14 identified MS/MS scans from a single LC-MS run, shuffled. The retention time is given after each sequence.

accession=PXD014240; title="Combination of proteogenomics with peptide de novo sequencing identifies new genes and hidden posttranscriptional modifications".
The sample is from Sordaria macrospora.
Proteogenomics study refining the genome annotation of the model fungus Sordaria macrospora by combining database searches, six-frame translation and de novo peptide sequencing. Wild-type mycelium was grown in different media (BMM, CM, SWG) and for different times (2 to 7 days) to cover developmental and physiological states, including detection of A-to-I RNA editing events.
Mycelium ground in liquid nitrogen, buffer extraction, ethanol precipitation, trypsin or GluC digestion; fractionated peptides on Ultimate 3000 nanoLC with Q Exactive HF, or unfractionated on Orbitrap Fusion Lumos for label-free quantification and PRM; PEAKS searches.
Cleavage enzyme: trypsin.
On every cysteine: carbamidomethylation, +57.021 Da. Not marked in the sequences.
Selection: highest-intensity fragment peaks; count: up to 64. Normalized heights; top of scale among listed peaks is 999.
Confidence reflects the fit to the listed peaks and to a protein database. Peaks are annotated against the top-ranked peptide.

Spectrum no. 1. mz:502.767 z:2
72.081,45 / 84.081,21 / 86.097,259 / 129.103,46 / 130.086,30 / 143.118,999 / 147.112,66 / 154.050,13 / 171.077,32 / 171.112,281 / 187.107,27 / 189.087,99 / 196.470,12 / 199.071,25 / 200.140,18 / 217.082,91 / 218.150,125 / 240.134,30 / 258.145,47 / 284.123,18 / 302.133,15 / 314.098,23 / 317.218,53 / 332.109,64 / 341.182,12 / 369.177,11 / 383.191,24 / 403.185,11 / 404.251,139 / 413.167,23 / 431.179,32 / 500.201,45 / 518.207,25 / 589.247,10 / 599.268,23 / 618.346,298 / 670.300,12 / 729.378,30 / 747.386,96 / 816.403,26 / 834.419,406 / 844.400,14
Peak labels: {"147.112": "y1 +K", "218.150": "y2 +A", "317.218": "y3 +V", "404.251": "y4 +S", "618.346": "y6 +DV", "747.386": "y7 +E", "834.419": "y8 +S", "171.112": "b2 +GL", "258.145": "b3 +S", "129.103": "y1-H2O", "130.086": "y1-NH3", "200.140": "y2-H2O", "729.378": "y7-H2O", "816.403": "y8-H2O", "240.134": "b3-H2O", "369.177": "b4-H2O", "670.300": "b7-H2O", "143.118": "a2", "187.107": "internal VS", "189.087": "internal SE-CO", "199.071": "internal SE-H2O", "217.082": "internal SE", "284.123": "internal DVS-H2O", "302.133": "internal DVS", "314.098": "internal SED-H2O", "332.109": "internal SED", "431.179": "internal SEDV", "72.081": "Imm-V", "84.081": "Imm-K-NH3", "86.097": "Imm-L/I"}
Putative peptide: GLSEDVSVAK (prob. 99%)
Eluted at 22.8 min

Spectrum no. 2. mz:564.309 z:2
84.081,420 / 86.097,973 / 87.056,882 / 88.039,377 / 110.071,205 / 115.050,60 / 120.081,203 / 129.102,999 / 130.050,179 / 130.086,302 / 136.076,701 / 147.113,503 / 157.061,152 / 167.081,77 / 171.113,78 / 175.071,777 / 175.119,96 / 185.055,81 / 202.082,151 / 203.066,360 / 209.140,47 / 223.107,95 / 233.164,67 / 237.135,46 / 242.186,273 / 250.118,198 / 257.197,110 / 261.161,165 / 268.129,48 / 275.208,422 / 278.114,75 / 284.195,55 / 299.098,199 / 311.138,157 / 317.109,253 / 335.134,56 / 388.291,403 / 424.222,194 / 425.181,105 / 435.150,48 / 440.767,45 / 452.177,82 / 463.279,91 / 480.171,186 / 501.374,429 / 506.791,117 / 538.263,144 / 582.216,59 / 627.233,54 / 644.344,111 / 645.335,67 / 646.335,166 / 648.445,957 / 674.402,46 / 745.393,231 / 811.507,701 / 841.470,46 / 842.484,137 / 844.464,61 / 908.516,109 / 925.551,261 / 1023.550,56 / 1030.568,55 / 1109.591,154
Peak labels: {"147.113": "y1 +K", "275.208": "y2 +K", "388.291": "y3 +L", "501.374": "y4 +L", "648.445": "y5 +F", "811.507": "y6 +Y", "925.551": "y7 +N", "463.279": "y7++", "506.791": "y8++ +S", "203.066": "b2 +DS", "317.109": "b3 +N", "480.171": "b4 +Y", "129.102": "y1-H2O", "130.086": "y1-NH3", "257.197": "y2-H2O", "908.516": "y7-NH3", "185.055": "b2-H2O", "299.098": "b3-H2O", "88.039": "a1", "175.071": "a2", "452.177": "a4", "202.082": "internal SN", "233.164": "internal FL-CO", "242.186": "internal LK", "250.118": "internal NY-CO", "261.161": "internal FL", "278.114": "internal NY", "311.138": "internal YF", "424.222": "internal YFL", "425.181": "internal NYF", "538.263": "internal NYFL", "84.081": "Imm-K-NH3", "86.097": "Imm-L/I", "87.056": "Imm-N", "120.081": "Imm-F", "136.076": "Imm-Y"}
Putative peptide: DSNYFLLKK (prob. 99%)
Likely interfering peptide: VALVTGGGAGIGR (2+, m/z 564.33): b2 171.113, y1 175.119, b3 284.195, y8 644.344, y9 745.393, y10 844.464
Eluted at 36.5 min

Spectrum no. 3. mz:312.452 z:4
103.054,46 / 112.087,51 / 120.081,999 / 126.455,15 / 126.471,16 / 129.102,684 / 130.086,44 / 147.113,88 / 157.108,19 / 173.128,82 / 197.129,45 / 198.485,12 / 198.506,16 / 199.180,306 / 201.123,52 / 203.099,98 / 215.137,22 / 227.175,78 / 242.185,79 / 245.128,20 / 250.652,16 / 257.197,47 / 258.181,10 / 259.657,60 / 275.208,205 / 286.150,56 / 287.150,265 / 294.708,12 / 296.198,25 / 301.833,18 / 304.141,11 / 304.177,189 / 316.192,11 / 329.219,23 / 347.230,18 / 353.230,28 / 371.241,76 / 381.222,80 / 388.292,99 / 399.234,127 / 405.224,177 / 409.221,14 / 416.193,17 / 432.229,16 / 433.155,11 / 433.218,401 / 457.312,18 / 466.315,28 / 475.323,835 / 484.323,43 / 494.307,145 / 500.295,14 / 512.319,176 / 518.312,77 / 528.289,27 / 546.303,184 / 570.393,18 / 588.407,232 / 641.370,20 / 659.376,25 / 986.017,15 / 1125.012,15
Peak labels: {"147.113": "y1 +K", "275.208": "y2 +K", "388.292": "y3 +L", "475.323": "y4 +S", "588.407": "y5 +I", "294.708": "y5++", "304.177": "b2 +FR", "433.218": "b3 +E", "546.303": "b4 +L", "129.102": "y1-H2O", "130.086": "y1-NH3", "257.197": "y2-H2O", "258.181": "y2-NH3", "457.312": "y4-H2O", "570.393": "y5-H2O", "287.150": "b2-NH3", "416.193": "b3-NH3", "528.289": "b4-H2O", "641.370": "b5-H2O", "405.224": "a3", "518.312": "a4", "173.128": "internal IS-CO", "199.180": "internal LL-CO", "201.123": "internal IS", "227.175": "internal LL", "242.185": "internal LK", "286.150": "internal RE", "329.219": "internal SLK", "381.222": "internal REL-H2O", "399.234": "internal REL", "512.319": "internal RELL", "112.087": "Imm-R-NH3", "120.081": "Imm-F"}
Putative peptide: FRELLISLKK (prob. 99%)
Eluted at 36.4 min

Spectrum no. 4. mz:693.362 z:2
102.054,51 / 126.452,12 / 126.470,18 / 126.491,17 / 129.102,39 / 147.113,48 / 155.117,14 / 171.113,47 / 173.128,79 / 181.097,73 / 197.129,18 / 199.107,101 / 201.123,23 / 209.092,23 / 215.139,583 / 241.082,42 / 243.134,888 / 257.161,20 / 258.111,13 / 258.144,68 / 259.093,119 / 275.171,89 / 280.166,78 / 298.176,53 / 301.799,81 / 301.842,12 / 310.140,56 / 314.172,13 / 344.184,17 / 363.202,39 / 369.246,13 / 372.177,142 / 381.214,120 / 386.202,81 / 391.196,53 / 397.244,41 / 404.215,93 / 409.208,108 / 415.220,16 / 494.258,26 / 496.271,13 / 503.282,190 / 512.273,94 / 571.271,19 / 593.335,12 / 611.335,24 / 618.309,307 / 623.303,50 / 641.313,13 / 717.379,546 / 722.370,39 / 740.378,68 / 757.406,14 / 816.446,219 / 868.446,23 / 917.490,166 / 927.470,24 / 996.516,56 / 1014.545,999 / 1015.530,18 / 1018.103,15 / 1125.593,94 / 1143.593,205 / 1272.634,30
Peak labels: {"147.113": "y1 +K", "275.171": "y2 +Q", "404.215": "y3 +E", "503.282": "y4 +V", "618.309": "y5 +D", "717.379": "y6 +V", "816.446": "y7 +V", "917.490": "y8 +T", "1014.545": "y9 +P", "1143.593": "y10 +E", "1272.634": "y11 +E", "243.134": "b2 +IE", "372.177": "b3 +E", "129.102": "y1-H2O", "257.161": "y2-H2O", "258.144": "y2-NH3", "386.202": "y3-H2O", "215.139": "a2", "344.184": "a3", "171.113": "internal PT-CO", "173.128": "internal TV-CO", "181.097": "internal PT-H2O", "199.107": "internal PT", "201.123": "internal TV", "241.082": "internal EE-H2O", "258.111": "internal EQ", "259.093": "internal EE", "280.166": "internal PTV-H2O", "298.176": "internal PTV", "314.172": "internal VVD", "397.244": "internal PTVV", "415.220": "internal TVVD", "512.273": "internal PTVVD", "102.054": "Imm-E"}
Putative peptide: IEEPTVVDVEQK (prob. 99%)
Eluted at 39.4 min

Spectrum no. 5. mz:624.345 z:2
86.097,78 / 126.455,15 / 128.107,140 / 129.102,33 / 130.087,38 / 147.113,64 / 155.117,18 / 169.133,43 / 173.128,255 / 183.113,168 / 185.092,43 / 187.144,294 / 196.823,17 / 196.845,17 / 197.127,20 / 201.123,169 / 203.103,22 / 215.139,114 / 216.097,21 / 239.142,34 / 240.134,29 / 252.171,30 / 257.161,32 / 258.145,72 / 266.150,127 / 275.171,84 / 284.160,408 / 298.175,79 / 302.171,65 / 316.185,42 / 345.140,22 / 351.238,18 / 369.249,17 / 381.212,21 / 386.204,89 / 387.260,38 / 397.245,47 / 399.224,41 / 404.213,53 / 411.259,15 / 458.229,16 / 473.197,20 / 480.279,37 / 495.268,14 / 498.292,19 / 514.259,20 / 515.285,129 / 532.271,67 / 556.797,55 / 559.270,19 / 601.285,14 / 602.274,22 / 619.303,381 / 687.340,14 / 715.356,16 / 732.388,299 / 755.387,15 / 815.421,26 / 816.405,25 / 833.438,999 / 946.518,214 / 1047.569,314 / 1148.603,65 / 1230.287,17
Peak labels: {"147.113": "y1 +K", "275.171": "y2 +Q", "404.213": "y3 +E", "532.271": "y4 +Q", "619.303": "y5 +S", "732.388": "y6 +L", "833.438": "y7 +T", "946.518": "y8 +I", "1047.569": "y9 +T", "1148.603": "y10 +T", "201.123": "b2 +VT", "302.171": "b3 +T", "129.102": "y1-H2O", "130.087": "y1-NH3", "257.161": "y2-H2O", "258.145": "y2-NH3", "386.204": "y3-H2O", "514.259": "y4-H2O", "602.274": "y5-NH3", "715.356": "y6-NH3", "815.421": "y7-H2O", "816.405": "y7-NH3", "515.285": "y9-H2O++", "183.113": "b2-H2O", "284.160": "b3-H2O", "397.245": "b4-H2O", "498.292": "b5-H2O", "173.128": "a2", "185.092": "internal TT-H2O", "187.144": "internal TI-CO", "197.127": "internal TI-H2O", "203.103": "internal TT", "215.139": "internal TI", "216.097": "internal SQ", "298.175": "internal TTI-H2O", "316.185": "internal TTI", "345.140": "internal SQE", "473.197": "internal SQEQ", "86.097": "Imm-L/I"}
Putative peptide: VTTITLSQEQK (prob. 99%)
Eluted at 26.1 min

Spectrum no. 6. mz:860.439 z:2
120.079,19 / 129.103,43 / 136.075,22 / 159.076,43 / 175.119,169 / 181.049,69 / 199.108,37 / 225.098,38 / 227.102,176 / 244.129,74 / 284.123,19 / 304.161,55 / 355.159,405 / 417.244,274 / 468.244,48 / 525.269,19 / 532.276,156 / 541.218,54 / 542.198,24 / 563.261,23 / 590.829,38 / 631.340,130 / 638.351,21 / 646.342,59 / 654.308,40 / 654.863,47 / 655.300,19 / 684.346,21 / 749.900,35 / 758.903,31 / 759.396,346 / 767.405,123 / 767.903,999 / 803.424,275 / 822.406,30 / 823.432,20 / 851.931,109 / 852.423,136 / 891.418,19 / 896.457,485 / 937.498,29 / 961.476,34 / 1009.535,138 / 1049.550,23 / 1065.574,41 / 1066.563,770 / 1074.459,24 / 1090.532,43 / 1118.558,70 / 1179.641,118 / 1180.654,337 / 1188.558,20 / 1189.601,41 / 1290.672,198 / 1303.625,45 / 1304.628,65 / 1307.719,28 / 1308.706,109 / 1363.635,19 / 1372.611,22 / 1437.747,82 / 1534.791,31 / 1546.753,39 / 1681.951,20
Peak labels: {"175.119": "y1 +R", "304.161": "y2 +E", "417.244": "y3 +I", "532.276": "y4 +D", "631.340": "y5 +V", "759.396": "y6 +Q", "896.457": "y7 +H", "1009.535": "y8 +L", "1066.563": "y9 +G", "1179.641": "y10 +L", "1307.719": "y11 +Q", "767.405": "y13++ +PE", "284.123": "b3 +DAP", "541.218": "b5 +EQ", "654.308": "b6 +L", "961.476": "b9 +GLH", "1303.625": "b12 +QVD", "1049.550": "y9-NH3", "525.269": "y9-NH3++", "1290.672": "y11-NH3", "159.076": "a2", "851.931": "precursor-NH3++", "199.108": "internal PE-CO", "227.102": "internal PE", "355.159": "internal PEQ", "468.244": "internal PEQL", "638.351": "internal PEQLGL", "1304.628": "b12 13C"}
Putative peptide: DAPEQLGLHQVDIER (prob. 99%)
Eluted at 46.1 min

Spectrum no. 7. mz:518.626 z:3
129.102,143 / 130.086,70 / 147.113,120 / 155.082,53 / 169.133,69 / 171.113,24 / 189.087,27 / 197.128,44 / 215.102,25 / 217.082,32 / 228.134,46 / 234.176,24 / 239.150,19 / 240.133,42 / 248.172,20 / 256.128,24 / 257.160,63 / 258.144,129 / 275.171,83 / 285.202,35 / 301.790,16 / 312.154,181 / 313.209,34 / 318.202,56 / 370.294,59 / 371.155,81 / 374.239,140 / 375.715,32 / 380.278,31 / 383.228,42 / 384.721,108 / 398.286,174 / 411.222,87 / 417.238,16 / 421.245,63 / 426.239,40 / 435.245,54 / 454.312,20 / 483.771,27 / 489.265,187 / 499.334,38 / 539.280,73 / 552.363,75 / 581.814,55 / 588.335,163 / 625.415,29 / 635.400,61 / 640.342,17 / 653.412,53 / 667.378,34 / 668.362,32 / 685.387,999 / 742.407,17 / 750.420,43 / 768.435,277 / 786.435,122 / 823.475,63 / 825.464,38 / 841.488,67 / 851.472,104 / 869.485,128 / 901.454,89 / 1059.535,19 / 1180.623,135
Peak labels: {"147.113": "y1 +K", "275.171": "y2 +Q", "374.239": "y3 +V", "489.265": "y4 +D", "588.335": "y5 +V", "685.387": "y6 +P", "786.435": "y7 +T", "901.454": "y8 +D", "1059.535": "y10 +GT", "285.202": "b2 +RK", "398.286": "b3 +L", "248.172": "b4++ +P", "552.363": "b5 +G", "653.412": "b6 +T", "768.435": "b7 +D", "384.721": "b7++", "869.485": "b8 +T", "435.245": "b8++", "483.771": "b9++ +P", "1180.623": "b11 +VD", "129.102": "y1-H2O", "130.086": "y1-NH3", "257.160": "y2-H2O", "258.144": "y2-NH3", "667.378": "y6-H2O", "668.362": "y6-NH3", "380.278": "b3-H2O", "635.400": "b6-H2O", "318.202": "b6-H2O++", "750.420": "b7-H2O", "375.715": "b7-H2O++", "851.472": "b8-H2O", "426.239": "b8-H2O++", "581.814": "b11-H2O++", "370.294": "a3", "625.415": "a6", "841.488": "a8", "155.082": "internal PG", "169.133": "internal PV-CO", "189.087": "internal TD-CO", "197.128": "internal PV", "215.102": "internal VD", "217.082": "internal TD", "228.134": "internal VQ", "256.128": "internal PGT", "312.154": "internal PVD", "371.155": "internal PGTD", "411.222": "internal PVDV", "539.280": "internal PVDVQ"}
Putative peptide: RKLPGTDTPVDVQK (prob. 99%)
Eluted at 16.1 min

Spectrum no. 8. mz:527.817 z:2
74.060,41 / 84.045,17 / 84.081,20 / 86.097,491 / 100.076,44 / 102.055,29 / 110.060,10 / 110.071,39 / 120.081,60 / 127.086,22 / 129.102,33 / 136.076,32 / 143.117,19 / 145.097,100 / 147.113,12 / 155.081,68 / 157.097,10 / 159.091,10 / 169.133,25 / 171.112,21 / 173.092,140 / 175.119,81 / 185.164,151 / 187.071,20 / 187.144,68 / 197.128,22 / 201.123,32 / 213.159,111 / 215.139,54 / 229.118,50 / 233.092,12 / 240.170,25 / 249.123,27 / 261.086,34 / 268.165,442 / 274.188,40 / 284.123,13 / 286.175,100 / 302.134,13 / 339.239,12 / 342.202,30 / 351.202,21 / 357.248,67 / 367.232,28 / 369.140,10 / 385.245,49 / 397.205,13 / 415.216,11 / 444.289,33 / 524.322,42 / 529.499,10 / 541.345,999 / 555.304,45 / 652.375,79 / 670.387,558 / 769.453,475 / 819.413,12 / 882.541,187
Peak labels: {"175.119": "y1 +R", "274.188": "y2 +V", "444.289": "y4 +GL", "541.345": "y5 +P", "670.387": "y6 +E", "769.453": "y7 +V", "882.541": "y8 +L", "173.092": "b2 +AT", "286.175": "b3 +L", "385.245": "b4 +V", "524.322": "y5-NH3", "652.375": "y6-H2O", "155.081": "b2-H2O", "268.165": "b3-H2O", "367.232": "b4-H2O", "145.097": "a2", "357.248": "a4", "143.117": "internal GL-CO", "171.112": "internal GL", "185.164": "internal LV-CO", "187.144": "internal TL-CO", "197.128": "internal TL-H2O", "201.123": "internal VE-CO", "213.159": "internal LV", "215.139": "internal TL", "229.118": "internal VE", "284.123": "internal EPG", "342.202": "internal LVE", "397.205": "internal EPGL", "74.060": "Imm-T", "84.045": "Imm-E-H2O", "86.097": "Imm-L/I", "102.055": "Imm-E"}
Putative peptide: ATLVEPGLVR (prob. 99%)
Eluted at 41.7 min

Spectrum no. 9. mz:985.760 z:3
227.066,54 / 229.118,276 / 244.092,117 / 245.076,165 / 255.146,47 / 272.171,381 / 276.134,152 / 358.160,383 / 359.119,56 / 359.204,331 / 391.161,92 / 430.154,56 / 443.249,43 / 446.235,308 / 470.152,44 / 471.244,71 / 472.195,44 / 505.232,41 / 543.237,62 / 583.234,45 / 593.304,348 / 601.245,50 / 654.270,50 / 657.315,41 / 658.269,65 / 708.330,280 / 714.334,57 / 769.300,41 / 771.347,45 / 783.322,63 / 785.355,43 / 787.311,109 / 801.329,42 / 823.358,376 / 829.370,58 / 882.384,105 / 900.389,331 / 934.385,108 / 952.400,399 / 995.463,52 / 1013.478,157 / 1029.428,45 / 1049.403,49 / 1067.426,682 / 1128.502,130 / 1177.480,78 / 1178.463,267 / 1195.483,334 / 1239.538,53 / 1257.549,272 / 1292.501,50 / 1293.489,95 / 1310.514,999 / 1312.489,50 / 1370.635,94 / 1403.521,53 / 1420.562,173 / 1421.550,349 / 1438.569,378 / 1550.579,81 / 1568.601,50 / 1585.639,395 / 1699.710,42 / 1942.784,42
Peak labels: {"272.171": "y2 +PR", "359.204": "y3 +S", "446.235": "y4 +S", "593.304": "y5 +F", "708.330": "y6 +D", "823.358": "y7 +D", "952.400": "y8 +E", "1067.426": "y9 +D", "1195.483": "y10 +Q", "1310.514": "y11 +D", "1438.569": "y12 +Q", "1585.639": "y13 +F", "1942.784": "y16 +DEL", "229.118": "b2 +VE", "358.160": "b3 +E", "471.244": "b4 +I", "714.334": "b7 +GGE", "900.389": "b9 +DA", "1013.478": "b10 +I", "1128.502": "b11 +D", "1257.549": "b12 +E", "1370.635": "b13 +L", "255.146": "y2-NH3", "934.385": "y8-H2O", "1177.480": "y10-H2O", "1178.463": "y10-NH3", "1292.501": "y11-H2O", "1293.489": "y11-NH3", "1420.562": "y12-H2O", "1421.550": "y12-NH3", "1568.601": "y13-NH3", "882.384": "b9-H2O", "995.463": "b10-H2O", "1239.538": "b12-H2O", "443.249": "a4", "227.066": "internal ED-H2O", "244.092": "internal QD", "245.076": "internal ED", "276.134": "internal FQ", "359.119": "internal DQD", "391.161": "internal FQD", "505.232": "internal DELF"}
Putative peptide: VEEIGGEDAIDELFQDQDEDDFSSPR (prob. 99%)
Eluted at 87.2 min

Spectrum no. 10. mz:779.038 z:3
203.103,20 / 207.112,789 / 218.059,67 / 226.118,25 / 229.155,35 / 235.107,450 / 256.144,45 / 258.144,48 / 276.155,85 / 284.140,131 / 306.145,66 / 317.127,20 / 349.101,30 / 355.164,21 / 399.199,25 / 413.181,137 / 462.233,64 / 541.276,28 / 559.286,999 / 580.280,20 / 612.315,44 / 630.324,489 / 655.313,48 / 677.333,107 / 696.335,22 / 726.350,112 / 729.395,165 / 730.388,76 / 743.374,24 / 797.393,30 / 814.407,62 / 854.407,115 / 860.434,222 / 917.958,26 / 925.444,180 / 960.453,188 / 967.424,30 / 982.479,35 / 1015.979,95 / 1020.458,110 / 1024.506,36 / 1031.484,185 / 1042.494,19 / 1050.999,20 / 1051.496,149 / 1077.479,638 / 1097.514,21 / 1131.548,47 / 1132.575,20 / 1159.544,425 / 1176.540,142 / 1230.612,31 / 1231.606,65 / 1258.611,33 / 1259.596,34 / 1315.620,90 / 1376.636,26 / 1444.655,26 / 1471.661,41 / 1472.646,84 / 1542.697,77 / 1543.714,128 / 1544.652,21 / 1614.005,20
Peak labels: {"276.155": "y2 +EK", "462.233": "y3 +W", "559.286": "y4 +P", "630.324": "y5 +A", "729.395": "y6 +V", "860.434": "y7 +M", "1020.458": "y8 +C", "1077.479": "y9 +G", "1176.540": "y10 +V", "1050.999": "y20++", "235.107": "b2 +AY", "306.145": "b3 +A", "677.333": "b7", "960.453": "b10 +PAD", "1031.484": "b11 +A", "1159.544": "b12 +Q", "580.280": "b12++", "1258.611": "b13 +V", "1315.620": "b14 +G", "258.144": "y2-H2O", "541.276": "y4-H2O", "612.315": "y5-H2O", "1472.646": "y13-H2O", "1543.714": "y14-H2O", "1042.494": "y20-NH3++", "207.112": "a2", "1131.548": "a12", "1230.612": "a13", "218.059": "internal GC", "256.144": "internal PW-CO", "284.140": "internal PW", "317.127": "internal VGC", "349.101": "internal GCM", "413.181": "internal PWE"}
Putative peptide: AYAGTGRPADAQVGCMVAPWEK (prob. 99%)
Eluted at 49.7 min

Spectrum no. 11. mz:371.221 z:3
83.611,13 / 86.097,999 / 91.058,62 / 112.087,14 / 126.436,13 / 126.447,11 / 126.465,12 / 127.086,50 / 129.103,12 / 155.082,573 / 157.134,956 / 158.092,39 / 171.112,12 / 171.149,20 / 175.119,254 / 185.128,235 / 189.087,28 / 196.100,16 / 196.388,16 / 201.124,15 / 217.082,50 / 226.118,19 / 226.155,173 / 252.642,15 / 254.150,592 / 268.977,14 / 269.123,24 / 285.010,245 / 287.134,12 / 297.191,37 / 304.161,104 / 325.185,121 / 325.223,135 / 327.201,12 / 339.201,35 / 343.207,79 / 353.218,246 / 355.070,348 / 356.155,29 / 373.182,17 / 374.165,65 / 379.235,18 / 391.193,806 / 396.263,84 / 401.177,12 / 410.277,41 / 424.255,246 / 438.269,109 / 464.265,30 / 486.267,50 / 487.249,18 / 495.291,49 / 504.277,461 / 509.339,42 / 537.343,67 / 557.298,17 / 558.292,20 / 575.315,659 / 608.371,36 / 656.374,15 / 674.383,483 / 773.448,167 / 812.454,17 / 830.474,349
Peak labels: {"175.119": "y1 +R", "304.161": "y2 +E", "391.193": "y3 +S", "196.100": "y3++", "504.277": "y4 +L", "252.642": "y4++", "575.315": "y5 +A", "674.383": "y6 +V", "773.448": "y7 +V", "830.474": "y8 +G", "464.265": "y9++ +P", "185.128": "b2 +AL", "339.201": "b4 +PG", "438.269": "b5 +V", "537.343": "b6 +V", "608.371": "b7 +A", "158.092": "y1-NH3", "287.134": "y2-NH3", "373.182": "y3-H2O", "374.165": "y3-NH3", "486.267": "y4-H2O", "487.249": "y4-NH3", "557.298": "y5-H2O", "558.292": "y5-NH3", "656.374": "y6-H2O", "812.454": "y8-H2O", "157.134": "a2", "410.277": "a5", "127.086": "internal PG-CO", "155.082": "internal PG", "171.112": "internal VA", "189.087": "internal SE-CO", "201.124": "internal LS", "217.082": "internal SE", "254.150": "internal PGV", "327.201": "internal GVVA", "353.218": "internal PGVV", "424.255": "internal PGVVA", "86.097": "Imm-L/I", "112.087": "Imm-R-NH3"}
Putative peptide: ALPGVVALSER (prob. 99%)
Eluted at 49.0 min

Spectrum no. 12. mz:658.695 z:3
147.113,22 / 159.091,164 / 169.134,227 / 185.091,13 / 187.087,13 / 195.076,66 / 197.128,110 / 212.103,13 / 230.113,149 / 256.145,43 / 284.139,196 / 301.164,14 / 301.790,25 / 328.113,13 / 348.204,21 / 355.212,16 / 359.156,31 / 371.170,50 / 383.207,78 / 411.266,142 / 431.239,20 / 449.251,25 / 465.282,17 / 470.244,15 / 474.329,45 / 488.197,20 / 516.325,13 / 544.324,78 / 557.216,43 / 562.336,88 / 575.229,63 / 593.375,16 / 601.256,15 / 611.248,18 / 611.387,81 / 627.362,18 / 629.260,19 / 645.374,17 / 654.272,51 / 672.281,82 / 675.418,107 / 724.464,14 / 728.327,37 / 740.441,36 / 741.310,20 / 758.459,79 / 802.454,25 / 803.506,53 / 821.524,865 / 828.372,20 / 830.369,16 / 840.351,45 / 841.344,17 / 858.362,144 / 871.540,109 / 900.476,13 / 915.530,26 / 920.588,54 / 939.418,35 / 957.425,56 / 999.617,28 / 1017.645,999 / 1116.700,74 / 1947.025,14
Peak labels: {"147.113": "y1 +K", "474.329": "y4 +TLI", "611.387": "y5 +H", "724.464": "y6 +L", "821.524": "y7 +P", "411.266": "y7++", "920.588": "y8 +V", "1017.645": "y9 +P", "1116.700": "y10 +V", "230.113": "b2 +TQ", "359.156": "b3 +E", "488.197": "b4 +E", "575.229": "b5 +S", "672.281": "b6 +P", "858.362": "b7 +W", "957.425": "b8 +V", "593.375": "y5-H2O", "803.506": "y7-H2O", "212.103": "b2-H2O", "557.216": "b5-H2O", "654.272": "b6-H2O", "840.351": "b7-H2O", "841.344": "b7-NH3", "939.418": "b8-H2O", "830.369": "a7", "169.134": "internal VP-CO", "185.091": "internal SP", "197.128": "internal VP", "256.145": "internal PW-CO", "284.139": "internal PW", "348.204": "internal PLH", "371.170": "internal SPW", "383.207": "internal PWV", "449.251": "internal PLHT", "465.282": "internal LHTL", "544.324": "internal PVPLH", "562.336": "internal PLHTL", "645.374": "internal PVPLHT", "675.418": "internal PLHTLI", "159.091": "Imm-W"}
Putative peptide: TQEESPWVPVPLHTLIK (prob. 99%)
Eluted at 71.0 min

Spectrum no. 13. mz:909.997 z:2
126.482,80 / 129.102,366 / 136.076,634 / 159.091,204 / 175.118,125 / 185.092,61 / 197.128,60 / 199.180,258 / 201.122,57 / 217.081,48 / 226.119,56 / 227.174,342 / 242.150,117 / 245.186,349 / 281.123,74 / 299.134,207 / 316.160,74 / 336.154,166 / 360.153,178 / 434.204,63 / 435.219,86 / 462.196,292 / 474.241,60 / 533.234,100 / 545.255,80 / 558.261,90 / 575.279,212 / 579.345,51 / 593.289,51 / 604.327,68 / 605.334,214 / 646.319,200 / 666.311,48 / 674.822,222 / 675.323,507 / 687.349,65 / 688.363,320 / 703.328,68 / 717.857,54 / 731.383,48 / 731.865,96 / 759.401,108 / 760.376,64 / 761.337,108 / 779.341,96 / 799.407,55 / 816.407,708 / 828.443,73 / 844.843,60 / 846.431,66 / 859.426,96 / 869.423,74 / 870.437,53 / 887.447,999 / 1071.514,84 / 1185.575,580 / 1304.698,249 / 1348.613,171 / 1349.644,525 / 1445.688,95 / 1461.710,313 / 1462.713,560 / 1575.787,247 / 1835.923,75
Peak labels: {"245.186": "y2 +LL", "545.255": "b5", "703.328": "b7 +TG", "816.407": "b8 +I", "887.447": "b9 +A", "1071.514": "b11 +PS", "1185.575": "b12 +N", "593.289": "b12++", "1348.613": "b13 +Y", "674.822": "b13++", "1461.710": "b14 +L", "227.174": "y2-H2O", "869.423": "b9-H2O", "435.219": "b9-H2O++", "666.311": "b13-NH3++", "242.150": "internal GIA", "281.123": "internal PSN-H2O", "299.134": "internal PSN", "462.196": "internal PSNY", "575.279": "internal PSNYL", "688.363": "internal PSNYLI", "136.076": "Imm-Y"}
Putative peptide: KETGETGIAPSNYLILL (prob. 99%)
Eluted at 84.9 min

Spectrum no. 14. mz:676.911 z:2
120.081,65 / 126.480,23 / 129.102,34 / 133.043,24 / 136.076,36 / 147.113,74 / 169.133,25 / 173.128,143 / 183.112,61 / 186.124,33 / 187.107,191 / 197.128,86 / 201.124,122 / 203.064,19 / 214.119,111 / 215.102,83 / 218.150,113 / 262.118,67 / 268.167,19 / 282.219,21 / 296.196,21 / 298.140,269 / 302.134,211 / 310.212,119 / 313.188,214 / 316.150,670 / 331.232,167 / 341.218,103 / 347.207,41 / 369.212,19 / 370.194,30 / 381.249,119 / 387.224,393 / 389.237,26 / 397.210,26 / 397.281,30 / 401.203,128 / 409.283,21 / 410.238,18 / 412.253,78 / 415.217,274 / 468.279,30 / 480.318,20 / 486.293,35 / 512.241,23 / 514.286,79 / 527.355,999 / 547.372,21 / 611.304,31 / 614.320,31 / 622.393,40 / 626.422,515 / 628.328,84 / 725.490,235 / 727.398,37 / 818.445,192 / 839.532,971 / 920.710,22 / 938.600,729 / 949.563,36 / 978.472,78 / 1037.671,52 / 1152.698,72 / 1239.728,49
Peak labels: {"147.113": "y1 +K", "218.150": "y2 +A", "331.232": "y3 +I", "527.355": "y5 +PV", "626.422": "y6 +V", "725.490": "y7 +V", "839.532": "y8 +N", "938.600": "y9 +V", "1037.671": "y10 +V", "1152.698": "y11 +D", "1239.728": "y12 +S", "201.124": "b2 +LS", "316.150": "b3 +D", "415.217": "b4 +V", "514.286": "b5 +V", "628.328": "b6 +N", "727.398": "b7 +V", "129.102": "y1-H2O", "183.112": "b2-H2O", "298.140": "b3-H2O", "397.210": "b4-H2O", "611.304": "b6-NH3", "173.128": "a2", "387.224": "a4", "486.293": "a5", "169.133": "internal VP-CO", "186.124": "internal VN-CO", "187.107": "internal DV-CO", "197.128": "internal VP", "203.064": "internal SD", "214.119": "internal VN", "215.102": "internal DV", "296.196": "internal VVP", "302.134": "internal SDV", "310.212": "internal PVI", "313.188": "internal VVN", "381.249": "internal PVIA", "401.203": "internal SDVV", "409.283": "internal VPVI", "410.238": "internal NVVP", "412.253": "internal VVNV"}
Putative peptide: LSDVVNVVPVIAK (prob. 99%)
Eluted at 65.0 min